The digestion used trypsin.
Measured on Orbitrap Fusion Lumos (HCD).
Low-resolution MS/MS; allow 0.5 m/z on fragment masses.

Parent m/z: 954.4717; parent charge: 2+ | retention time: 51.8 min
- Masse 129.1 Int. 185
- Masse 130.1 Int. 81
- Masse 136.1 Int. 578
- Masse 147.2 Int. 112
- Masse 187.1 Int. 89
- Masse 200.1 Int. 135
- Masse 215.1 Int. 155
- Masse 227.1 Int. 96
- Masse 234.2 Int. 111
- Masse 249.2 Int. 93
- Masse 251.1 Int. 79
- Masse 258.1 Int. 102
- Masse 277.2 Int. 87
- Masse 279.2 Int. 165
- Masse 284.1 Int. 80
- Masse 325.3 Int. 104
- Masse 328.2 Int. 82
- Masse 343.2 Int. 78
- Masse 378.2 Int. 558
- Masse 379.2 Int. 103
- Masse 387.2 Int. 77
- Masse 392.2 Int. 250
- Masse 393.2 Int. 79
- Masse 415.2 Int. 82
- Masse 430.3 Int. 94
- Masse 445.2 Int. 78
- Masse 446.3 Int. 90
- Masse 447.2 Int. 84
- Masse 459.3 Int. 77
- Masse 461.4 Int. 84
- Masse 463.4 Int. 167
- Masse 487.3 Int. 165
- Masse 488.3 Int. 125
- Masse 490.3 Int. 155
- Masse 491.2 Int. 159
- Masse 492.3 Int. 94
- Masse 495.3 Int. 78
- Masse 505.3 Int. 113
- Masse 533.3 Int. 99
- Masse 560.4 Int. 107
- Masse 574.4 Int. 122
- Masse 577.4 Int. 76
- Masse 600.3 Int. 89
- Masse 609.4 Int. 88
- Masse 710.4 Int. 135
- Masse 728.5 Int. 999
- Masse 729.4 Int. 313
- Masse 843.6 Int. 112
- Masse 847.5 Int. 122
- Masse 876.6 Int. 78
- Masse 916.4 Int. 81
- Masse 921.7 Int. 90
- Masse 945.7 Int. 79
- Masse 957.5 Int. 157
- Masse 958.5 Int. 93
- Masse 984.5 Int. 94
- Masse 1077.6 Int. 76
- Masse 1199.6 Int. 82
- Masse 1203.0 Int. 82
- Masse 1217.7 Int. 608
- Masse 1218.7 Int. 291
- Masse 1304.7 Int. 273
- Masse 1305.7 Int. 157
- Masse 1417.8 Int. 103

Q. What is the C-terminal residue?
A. The residue is lysine (K).

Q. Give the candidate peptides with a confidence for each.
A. VDYILSPYNDPGSGPVSK [0.99]

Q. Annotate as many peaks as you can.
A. y1-H2O (129.1), imm Y (136.1), y1 (147.2), a2 (187.1), b2 (215.1), y2 (234.2), b3 (378.2), b3 isotope (379.2), y4 (430.3), a4 (463.4), y5 (487.3), b4 (491.2), y6 (574.4), y12++ (609.4), y8-H2O (710.4), y8 (728.5), y8 isotope (729.4), y9 (843.6), y16++ (847.5), parent-H2O++ (945.7), y10 (957.5), y10 isotope (958.5), y12-H2O (1199.6), y12 (1217.7), y12 isotope (1218.7), y13 (1304.7), y13 isotope (1305.7), y14 (1417.8)